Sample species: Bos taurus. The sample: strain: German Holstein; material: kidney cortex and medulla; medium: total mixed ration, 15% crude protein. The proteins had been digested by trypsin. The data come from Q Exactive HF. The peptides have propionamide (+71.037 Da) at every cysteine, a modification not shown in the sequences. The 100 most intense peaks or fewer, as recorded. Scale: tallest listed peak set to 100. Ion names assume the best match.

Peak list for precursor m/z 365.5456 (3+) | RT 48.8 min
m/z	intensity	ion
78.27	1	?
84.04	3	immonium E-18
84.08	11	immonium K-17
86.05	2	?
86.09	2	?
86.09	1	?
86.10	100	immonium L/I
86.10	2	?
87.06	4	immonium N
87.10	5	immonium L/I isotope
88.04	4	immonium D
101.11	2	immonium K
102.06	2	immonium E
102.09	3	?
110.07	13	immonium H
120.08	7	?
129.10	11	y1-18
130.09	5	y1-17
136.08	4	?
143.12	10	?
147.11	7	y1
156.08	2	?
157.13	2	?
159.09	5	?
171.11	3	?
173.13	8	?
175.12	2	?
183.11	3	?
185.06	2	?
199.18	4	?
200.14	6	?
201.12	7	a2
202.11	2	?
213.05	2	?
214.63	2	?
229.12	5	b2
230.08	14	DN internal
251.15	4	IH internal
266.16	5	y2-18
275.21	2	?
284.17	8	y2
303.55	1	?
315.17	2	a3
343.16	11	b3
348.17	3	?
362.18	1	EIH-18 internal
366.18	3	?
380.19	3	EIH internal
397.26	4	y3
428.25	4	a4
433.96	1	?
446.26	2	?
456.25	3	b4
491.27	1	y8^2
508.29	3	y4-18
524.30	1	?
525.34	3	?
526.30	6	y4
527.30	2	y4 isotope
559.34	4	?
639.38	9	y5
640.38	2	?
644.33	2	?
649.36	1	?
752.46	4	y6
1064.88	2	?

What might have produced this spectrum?
LDNIIEIHK (prob. 99%)

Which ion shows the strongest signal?
mz=86.10; ion=immonium L/I; description=the immonium ion of leucine or isoleucine

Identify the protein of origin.
Alpha-methylacyl-CoA racemase (AMACR, Q148I9), residues 368 to 376.